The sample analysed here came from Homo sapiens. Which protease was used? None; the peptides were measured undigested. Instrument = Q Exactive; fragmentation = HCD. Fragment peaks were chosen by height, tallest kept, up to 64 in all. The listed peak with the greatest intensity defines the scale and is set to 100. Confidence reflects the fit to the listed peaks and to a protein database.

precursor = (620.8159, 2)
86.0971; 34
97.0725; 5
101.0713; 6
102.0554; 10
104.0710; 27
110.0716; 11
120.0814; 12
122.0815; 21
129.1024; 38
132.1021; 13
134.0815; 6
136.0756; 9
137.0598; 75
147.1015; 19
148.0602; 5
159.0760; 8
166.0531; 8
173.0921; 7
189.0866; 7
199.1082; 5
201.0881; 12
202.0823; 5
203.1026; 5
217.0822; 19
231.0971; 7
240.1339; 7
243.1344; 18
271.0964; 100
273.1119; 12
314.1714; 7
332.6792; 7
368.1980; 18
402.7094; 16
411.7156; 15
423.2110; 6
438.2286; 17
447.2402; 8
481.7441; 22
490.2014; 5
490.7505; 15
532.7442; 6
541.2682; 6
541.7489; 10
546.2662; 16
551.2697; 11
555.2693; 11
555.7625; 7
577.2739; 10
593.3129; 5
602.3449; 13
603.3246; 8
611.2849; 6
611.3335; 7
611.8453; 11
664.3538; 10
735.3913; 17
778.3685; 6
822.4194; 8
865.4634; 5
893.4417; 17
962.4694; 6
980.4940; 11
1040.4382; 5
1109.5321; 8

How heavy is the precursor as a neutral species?
Result 1239.617 Da; calc: (m/z − 1.00728) × 2.

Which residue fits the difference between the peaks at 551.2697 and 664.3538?
It works out to 113.0841, which fits leucine or isoleucine (L/I) (residue mass 113.0841).

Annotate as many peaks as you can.
  86.0971 imm(L/I)
  101.0713 imm(Q)
  102.0554 imm(E)
  110.0716 imm(H)
  132.1021 y1
  243.1344 y2-H2O
  332.6792 b5 2+
  368.1980 b6 2+
  402.7094 b7-H2O 2+
  411.7156 b7 2+
  423.2110 b3
  438.2286 b8-H2O 2+
  447.2402 b8 2+
  481.7441 b9-H2O 2+
  490.7505 b9 2+
  546.2662 b10-H2O 2+
  551.2697 b4
  555.2693 b10 2+
  664.3538 b5
  735.3913 b6
  822.4194 b7
  962.4694 b9-H2O
  980.4940 b9
  1109.5321 b10

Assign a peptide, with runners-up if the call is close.
REHQLASASEL
Estimated probability: 99%

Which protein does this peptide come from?
Protein ZNRD2 (ZNRD2, O60232), residues 97 to 107.